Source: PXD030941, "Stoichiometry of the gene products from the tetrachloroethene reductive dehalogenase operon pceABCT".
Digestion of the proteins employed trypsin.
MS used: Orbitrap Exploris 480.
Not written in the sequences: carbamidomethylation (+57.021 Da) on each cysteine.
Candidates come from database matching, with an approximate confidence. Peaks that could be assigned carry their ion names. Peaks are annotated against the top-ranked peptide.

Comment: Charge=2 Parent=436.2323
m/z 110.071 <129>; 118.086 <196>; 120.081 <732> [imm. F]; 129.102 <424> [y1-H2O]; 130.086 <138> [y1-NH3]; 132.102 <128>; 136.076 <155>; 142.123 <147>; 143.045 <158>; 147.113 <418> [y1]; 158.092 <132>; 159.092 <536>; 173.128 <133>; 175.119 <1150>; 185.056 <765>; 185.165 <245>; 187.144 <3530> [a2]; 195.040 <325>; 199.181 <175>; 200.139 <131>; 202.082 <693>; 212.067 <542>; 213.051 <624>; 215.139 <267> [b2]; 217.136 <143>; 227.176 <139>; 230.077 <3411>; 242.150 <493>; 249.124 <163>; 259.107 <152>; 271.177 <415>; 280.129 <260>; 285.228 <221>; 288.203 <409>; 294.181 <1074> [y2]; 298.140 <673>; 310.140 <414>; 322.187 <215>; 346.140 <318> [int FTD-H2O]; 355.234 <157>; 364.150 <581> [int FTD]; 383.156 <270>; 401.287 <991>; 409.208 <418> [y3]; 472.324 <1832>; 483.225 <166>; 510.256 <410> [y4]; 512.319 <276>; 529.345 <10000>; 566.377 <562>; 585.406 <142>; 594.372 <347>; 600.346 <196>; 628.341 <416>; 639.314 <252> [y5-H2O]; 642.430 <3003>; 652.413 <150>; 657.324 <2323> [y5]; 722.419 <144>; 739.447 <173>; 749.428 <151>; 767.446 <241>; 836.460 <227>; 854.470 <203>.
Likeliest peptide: TIFTDFK
How sure: 99%
Other candidates: none
PTMs: none
Elemental formula: C42H62N8O12
Explained intensity: 25%
Cleavages seen: 5 of 6
Measured neutral mass: 870.450 Da